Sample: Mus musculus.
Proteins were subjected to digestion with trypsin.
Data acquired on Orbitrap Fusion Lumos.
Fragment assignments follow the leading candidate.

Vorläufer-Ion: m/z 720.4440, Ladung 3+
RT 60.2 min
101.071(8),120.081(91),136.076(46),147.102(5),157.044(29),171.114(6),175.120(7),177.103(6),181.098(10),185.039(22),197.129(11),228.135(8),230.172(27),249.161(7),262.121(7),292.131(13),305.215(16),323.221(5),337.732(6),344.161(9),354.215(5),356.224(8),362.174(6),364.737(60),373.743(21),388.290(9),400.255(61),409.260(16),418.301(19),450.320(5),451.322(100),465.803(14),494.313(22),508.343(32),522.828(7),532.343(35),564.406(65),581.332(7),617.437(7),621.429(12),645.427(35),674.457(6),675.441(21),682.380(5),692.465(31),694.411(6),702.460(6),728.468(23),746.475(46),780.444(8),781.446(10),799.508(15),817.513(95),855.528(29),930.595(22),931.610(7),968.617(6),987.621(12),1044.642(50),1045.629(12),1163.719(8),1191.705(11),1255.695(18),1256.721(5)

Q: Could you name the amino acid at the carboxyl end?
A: Residue: lysine (K).

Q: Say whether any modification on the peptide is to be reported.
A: Yes. Modification list: a TMTpro tag on the N-terminus and a TMTpro tag on K14.

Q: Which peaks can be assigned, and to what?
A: 451.322 [y1 +K(+304.21)] | 564.406 [y2 +L] | 692.465 [y3 +Q] | 855.528 [y4 +Y] | 968.617 [y5 +L] | 418.301 [b1 +(+304.21)-L] | 532.343 [b2 +N] | 645.427 [b3 +L] | 746.475 [b4 +T] | 817.513 [b5 +A] | 930.595 [b6 +L] | 987.621 [b7 +G] | 1044.642 [b8 +G] | 1191.705 [b9 +F] | 674.457 [y3-H2O] | 675.441 [y3-NH3] | 728.468 [b4-H2O] | 799.508 [b5-H2O] | 617.437 [a3] | 1163.719 [a9] | 171.114 [internal-LG] | 228.135 [internal-NL] | 262.121 [internal-GGF] | 292.131 [internal-YQ] | 101.071 [immonium Q] | 120.081 [immonium F] | 136.076 [immonium Y] | 305.215 [intact tag]

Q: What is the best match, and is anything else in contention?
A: (+304.21)-LNLTALGGFLYQLK(+304.21) (firm, 99%)

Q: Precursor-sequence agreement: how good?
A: The calculated m/z is 720.4410, so the error is +4.2 ppm.